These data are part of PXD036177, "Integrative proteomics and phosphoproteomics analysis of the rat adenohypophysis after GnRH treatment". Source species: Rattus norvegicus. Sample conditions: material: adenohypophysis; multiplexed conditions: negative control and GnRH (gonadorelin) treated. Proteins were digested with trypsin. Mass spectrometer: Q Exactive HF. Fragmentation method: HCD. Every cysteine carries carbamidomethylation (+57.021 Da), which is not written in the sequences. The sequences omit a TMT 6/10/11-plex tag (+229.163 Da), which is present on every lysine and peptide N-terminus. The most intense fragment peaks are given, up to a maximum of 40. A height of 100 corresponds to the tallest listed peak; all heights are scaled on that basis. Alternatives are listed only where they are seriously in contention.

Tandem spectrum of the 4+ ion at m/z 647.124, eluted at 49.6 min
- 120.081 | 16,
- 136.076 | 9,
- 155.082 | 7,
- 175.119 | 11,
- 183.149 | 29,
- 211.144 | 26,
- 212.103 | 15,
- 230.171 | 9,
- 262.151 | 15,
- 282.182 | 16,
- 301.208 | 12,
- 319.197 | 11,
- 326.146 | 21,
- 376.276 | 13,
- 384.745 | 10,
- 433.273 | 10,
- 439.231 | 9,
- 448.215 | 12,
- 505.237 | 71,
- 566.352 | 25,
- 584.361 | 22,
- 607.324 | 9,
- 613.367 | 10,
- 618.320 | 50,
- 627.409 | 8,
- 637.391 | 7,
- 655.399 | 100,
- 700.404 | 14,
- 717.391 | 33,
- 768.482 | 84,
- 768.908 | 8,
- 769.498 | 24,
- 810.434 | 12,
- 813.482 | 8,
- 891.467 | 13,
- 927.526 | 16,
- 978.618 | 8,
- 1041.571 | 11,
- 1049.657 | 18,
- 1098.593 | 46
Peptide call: APVSALPLAPNNLGGGPIVLGGESR
Certainty: confident, 99%
Alternatives: none close
Share of listed intensity explained: 81%; Bond coverage: 15 of 24; Source protein: Syntaxin-5 (Stx5, Q08851); Protein's organism: Rattus norvegicus; Observed mass: 2584.467 Da; Order not shown by the fragments: P2-S4, P7-L8, P10-L13, P17-I18, G22-E23
Ions assigned: 155.082 = internal GP | 175.119 = y_1 | 183.149 = internal LP-28 | 211.144 = internal LP | 212.103 = internal PN | 230.171 = cleaved tag | 262.151 = y_2 | 282.182 = internal ALP | 301.208 = b_1 | 326.146 = internal PNN | 439.231 = internal PNNL | 448.215 = y_4 | 505.237 = y_5 | 566.352 = b_4-18 | 584.361 = b_4 | 607.324 = internal PLAPNN | 618.320 = y_6 | 637.391 = b_5-18 | 655.399 = b_5 | 717.391 = y_7 | 768.482 = b_6 | 768.908 = y_16(2+) | 927.526 = y_9 | 978.618 = b_8 | 1041.571 = y_11 | 1049.657 = b_9 | 1098.593 = y_12